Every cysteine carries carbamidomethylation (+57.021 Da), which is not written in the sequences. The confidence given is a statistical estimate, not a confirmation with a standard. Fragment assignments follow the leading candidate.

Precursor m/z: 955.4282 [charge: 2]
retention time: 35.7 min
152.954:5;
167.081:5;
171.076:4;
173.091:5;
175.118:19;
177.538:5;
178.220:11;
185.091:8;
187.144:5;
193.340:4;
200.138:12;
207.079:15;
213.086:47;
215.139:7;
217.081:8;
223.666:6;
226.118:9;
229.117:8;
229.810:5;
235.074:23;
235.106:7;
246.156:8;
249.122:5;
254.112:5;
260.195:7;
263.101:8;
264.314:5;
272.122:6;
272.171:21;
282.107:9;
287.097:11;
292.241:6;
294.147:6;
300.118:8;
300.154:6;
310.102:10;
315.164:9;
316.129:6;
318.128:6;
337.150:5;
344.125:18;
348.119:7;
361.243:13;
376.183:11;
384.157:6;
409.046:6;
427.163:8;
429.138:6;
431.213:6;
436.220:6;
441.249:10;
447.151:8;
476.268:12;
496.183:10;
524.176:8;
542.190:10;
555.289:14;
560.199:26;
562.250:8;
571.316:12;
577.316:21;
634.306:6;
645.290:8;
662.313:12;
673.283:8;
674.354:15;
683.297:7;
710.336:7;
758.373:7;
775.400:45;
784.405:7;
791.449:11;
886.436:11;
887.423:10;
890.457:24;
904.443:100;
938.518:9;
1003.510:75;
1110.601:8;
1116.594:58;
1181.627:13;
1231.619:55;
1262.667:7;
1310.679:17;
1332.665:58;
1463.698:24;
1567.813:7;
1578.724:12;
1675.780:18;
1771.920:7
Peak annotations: y1 175.118, y2 246.156, y6 674.354, y7 775.400, y8 904.443, y9 1003.510, y10 1116.594, y11 1231.619, y12 1332.665, y13 1463.698, y14 1578.724, y15 1675.780, b2 235.074, b4 447.151, y7-NH3 758.373, y8-H2O 886.436, y8-NH3 887.423, b2-CH4SO 171.076, b4-H2O 429.138, a2 207.079, int(SP-H2O) 167.081, int(SP) 185.091, int(PD) 213.086, int(TD) 217.081, int(DL) 229.117, int(SPD-H2O) 282.107, int(SPD) 300.118, int(ETS) 318.128, int(PDM) 344.125, int(DMT) 348.119, int(PDMTD) 560.199, int(PDMTDL) 673.283
Ranked matches:
- M[+15.9949]SPDMTDLVETSNNIAR [firm]
Mods: oxidation on M1 | Molecular formula: C76H128N22O31S2 | Intensity explained: 59% | Cleavages seen: 12 of 16 | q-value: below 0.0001 | Neutral mass: 1908.842 Da | Residues whose order the peaks leave open: M1-S2, S12-I15

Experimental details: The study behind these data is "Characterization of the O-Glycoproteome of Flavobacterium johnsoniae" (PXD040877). Organism: Flavobacterium johnsoniae UW101. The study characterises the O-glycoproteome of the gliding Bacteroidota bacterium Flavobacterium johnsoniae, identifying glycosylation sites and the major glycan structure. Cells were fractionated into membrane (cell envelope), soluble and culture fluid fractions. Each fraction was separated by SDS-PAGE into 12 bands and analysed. Sample conditions: strain: UW101; material: soluble fraction; extract: SDS-PAGE gel bands, trypsin digest. Enzymatic digestion was performed using trypsin. The mass spectrometer was Orbitrap Fusion Lumos.